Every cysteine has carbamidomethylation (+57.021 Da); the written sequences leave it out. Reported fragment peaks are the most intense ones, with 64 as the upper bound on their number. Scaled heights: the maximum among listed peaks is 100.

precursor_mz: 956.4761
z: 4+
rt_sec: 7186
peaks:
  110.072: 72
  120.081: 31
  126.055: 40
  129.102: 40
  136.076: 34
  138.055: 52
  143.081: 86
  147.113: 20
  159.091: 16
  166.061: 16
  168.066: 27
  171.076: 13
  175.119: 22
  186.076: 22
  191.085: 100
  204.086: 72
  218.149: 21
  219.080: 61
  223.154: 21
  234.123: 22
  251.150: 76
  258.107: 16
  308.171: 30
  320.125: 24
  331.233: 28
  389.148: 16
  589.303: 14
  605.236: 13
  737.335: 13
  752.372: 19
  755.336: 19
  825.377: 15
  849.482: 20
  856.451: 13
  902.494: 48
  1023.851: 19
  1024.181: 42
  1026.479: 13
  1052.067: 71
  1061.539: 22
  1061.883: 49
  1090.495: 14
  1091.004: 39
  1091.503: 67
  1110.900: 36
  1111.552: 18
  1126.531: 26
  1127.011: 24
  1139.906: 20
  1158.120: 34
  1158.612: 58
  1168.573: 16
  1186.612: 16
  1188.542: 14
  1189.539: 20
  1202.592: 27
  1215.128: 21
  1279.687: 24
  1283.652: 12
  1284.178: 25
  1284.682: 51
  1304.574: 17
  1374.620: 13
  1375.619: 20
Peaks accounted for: 147.11 [y1 +K], 218.15 [y2 +A], 331.23 [y3 +L], 849.48 [y8], 1279.69 [y12], 902.49 [y17++], 1052.07 [y20++ +PTT], 1158.12 [y22++ +PD], 1215.13 [y23++ +N], 1283.65 [y24++ +H], 1023.85 [y29+++], 1061.54 [y30+++ +L], 1168.57 [y33+++ +SSF], 219.08 [b2 +SM], 320.13 [b3 +T], 1202.59 [b34+++], 129.10 [y1-H2O], 389.15 [b4-H2O], 191.09 [a2], 110.07 [imm. H], 120.08 [imm. F], 1024.18 [y29+++ iso1], 1158.61 [y22++ iso1]
Candidate: SMTSSFLSSSEIHNPDPTTPLGEKSETLGSQFVLAK
Confidence in the match: 90%
Mods: none; Theoretical neutral mass: 3821.8670 Da; Precursor mass error: +2.2 ppm; Bond coverage: 14 of 35; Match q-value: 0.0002; Source protein: Reticulon-3 (Rtn3, Q9ES97); Position in protein: 82-117; Taxon: Mus musculus; Precursor neutral mass: 3821.875 Da; Residues whose order the peaks leave open: S1-M2, S4-F6, S8-I12, P15-D16, P17-T19, P20-K24, S25-L28, G29-V33

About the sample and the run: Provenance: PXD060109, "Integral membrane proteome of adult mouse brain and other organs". The sample analysed here came from Mus musculus. Sample conditions: genotype: wild type; material: forebrain; extract: integral membrane fraction (carbonate-extracted); time: adult. Digestion of the proteins employed trypsin.